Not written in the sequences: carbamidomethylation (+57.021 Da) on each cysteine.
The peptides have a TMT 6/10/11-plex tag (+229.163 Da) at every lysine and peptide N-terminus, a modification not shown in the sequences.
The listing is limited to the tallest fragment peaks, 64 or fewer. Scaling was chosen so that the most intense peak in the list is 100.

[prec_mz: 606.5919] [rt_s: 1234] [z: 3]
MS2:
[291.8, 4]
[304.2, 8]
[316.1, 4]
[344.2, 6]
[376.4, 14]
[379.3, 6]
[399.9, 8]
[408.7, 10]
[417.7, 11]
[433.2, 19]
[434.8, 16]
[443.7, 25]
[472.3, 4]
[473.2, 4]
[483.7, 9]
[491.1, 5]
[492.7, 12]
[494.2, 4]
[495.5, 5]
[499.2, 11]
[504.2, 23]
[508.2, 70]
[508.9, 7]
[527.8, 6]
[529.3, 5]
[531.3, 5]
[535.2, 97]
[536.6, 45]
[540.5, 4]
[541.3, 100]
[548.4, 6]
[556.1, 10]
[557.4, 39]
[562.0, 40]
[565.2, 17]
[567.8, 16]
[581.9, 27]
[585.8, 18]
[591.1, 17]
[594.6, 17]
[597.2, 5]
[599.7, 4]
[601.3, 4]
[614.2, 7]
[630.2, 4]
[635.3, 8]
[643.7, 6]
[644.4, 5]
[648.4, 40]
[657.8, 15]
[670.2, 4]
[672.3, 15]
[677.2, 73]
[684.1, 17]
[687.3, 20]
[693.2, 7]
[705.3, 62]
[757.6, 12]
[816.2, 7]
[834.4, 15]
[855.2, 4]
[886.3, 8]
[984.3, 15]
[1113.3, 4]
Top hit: ELES(ph)SEEGGSAEER - 95%
Modifications: phosphorylation on S4 | Elemental formula: C66[13C]4H114N18[15N]O35P | Precursor mass error: -1.5 ppm | Matched intensity: 45% | From protein: Protein Njmu-R1 (C17orf75, Q9HAS0) | Location: 15-28 | Organism: Homo sapiens | Observed mass: 1816.754 Da | Order taken from the database: E1-L2, S4-S5, E13-R14
Identified fragments: 508.2: b7-H3PO4²⁺, 705.3: y7, 536.6: b8-H3PO4²⁺, 648.4: y6, 557.4: b7²⁺, 504.2: y4, 687.3: y7-H2O, 433.2: y3, 585.8: b8²⁺, 565.2: b9-H3PO4²⁺, 591.1: y5, 834.4: y8, 984.3: b6, 657.8: b10²⁺, 492.7: b6²⁺, 417.7: y8²⁺, 408.7: y8-H2O²⁺, 304.2: y2, 614.2: b9²⁺, 548.4: b7-H2O²⁺, 344.2: y7-H2O²⁺, 644.4: b11-H3PO4²⁺, 630.2: y6-H2O, 472.3: b2, 855.2: b5, 601.3: b3, 1113.3: b7

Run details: Biological source: Homo sapiens. Recorded for this sample: strain: HEK293T; material: cells; extract: phosphopeptide enrichment (Fe-NTA); fraction: 1. Digestion protease: trypsin. Instrument and fragmentation method: Orbitrap Fusion Lumos, CID. Low-resolution MS/MS; allow 0.5 m/z on fragment masses.